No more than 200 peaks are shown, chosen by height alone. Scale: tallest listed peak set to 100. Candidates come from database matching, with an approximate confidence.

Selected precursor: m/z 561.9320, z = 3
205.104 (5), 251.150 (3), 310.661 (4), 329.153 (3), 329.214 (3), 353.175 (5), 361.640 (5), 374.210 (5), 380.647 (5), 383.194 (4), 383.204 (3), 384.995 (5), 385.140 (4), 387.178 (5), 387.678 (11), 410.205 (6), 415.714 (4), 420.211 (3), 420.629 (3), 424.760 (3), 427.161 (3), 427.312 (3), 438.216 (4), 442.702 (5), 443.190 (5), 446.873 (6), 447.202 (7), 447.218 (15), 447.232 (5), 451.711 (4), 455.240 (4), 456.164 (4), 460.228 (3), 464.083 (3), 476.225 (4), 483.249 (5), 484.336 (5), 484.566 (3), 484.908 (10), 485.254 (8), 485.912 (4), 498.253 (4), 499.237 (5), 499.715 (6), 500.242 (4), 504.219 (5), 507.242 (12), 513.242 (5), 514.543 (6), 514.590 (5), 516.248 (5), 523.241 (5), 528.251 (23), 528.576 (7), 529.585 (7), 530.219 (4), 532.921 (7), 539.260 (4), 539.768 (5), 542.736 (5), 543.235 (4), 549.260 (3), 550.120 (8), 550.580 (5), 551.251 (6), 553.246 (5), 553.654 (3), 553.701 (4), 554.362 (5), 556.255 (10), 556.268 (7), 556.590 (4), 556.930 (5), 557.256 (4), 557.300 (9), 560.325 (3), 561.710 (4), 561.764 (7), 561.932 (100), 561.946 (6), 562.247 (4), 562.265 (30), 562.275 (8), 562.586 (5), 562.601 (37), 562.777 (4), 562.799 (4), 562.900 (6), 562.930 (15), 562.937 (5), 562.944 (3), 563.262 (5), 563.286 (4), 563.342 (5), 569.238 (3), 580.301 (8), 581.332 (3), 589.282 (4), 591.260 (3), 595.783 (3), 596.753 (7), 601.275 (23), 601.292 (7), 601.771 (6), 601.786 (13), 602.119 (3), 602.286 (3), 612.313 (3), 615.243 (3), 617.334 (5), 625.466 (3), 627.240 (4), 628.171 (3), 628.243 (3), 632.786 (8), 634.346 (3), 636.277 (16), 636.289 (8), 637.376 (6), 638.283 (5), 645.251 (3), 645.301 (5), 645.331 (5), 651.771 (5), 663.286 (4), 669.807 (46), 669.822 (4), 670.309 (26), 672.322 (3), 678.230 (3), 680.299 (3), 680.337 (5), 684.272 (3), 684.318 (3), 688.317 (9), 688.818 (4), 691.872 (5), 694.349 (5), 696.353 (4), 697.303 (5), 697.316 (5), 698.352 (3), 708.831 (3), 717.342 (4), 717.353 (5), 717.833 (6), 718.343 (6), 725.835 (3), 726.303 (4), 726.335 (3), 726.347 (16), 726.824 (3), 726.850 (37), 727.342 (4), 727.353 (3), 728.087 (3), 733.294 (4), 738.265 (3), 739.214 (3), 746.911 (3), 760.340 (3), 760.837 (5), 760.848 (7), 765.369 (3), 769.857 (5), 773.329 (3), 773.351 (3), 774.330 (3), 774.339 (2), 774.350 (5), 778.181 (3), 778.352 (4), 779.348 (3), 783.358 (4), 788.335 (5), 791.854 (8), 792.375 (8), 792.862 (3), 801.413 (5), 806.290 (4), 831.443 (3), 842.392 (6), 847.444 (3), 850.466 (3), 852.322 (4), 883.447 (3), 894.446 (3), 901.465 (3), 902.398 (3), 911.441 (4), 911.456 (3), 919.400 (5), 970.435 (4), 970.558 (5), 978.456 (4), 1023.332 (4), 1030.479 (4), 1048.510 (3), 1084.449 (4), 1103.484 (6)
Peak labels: a2 = 205.104, b7-H2O 2+ = 383.194, y7 2+ = 387.178, y4 = 420.211, y12 3+ = 446.873, b8-H2O 2+ = 447.218, y13 3+ = 484.566, y5 = 507.242, b9-NH3 2+ = 516.248, y14 3+ = 528.251, y10-H2O 2+ = 542.736, y10-H2O 2+ M+1 = 543.235, parent-NH3 3+ = 556.255, parent-NH3 3+ M+1 = 556.590, parent-NH3 3+ M+2 = 556.930, parent 3+ = 561.932, parent 3+ M+1 = 562.265, parent 3+ M+2 = 562.601, b10 2+ = 589.282, y11 2+ = 601.275, b11 2+ = 632.786, y6 = 636.289, y12 2+ = 669.807, y12 2+ M+1 = 670.309, b12-H2O 2+ = 688.317, b12-H2O 2+ M+1 = 688.818, b6 = 696.353, b12 2+ = 697.316, y13-H2O 2+ = 717.342, y13-NH3 2+ = 717.833, b13 2+ = 725.835, b13 2+ M+1 = 726.335, y13 2+ = 726.347, b14-H2O 2+ = 760.340, b14-NH3 2+ = 760.837, b7-H2O = 765.369, y7 = 773.351, y14-NH3 2+ = 783.358, y14 2+ = 791.854, parent 2+ = 842.392, a8 = 883.447, b8 = 911.441, y9-H2O = 970.435, b9-H2O = 1030.479, b9 = 1048.510, y10-H2O = 1084.449
Rank 1: TMLHVNSQHESEGSK (confidence 0.99)
Modified residues: none
Molecular formula: C68H110N22O26S
Theoretical neutral mass: 1682.7682 Da
Precursor mass error: +3.5 ppm
Share of listed intensity explained: 40%
Cleavages seen: 11 of 14
Protein: MAPK-interacting and spindle-stabilizing protein (Mapk1ip1, Q9D7G9)
Species: Mus musculus
Neutral mass: 1682.774 Da

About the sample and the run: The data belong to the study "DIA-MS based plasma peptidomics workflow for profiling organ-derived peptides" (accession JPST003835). The sample was sourced from Mus musculus. The sample: material: liver; extract: endogenous peptide extract. Sample preparation did not include digestion with a protease. The instrument was timsTOF HT.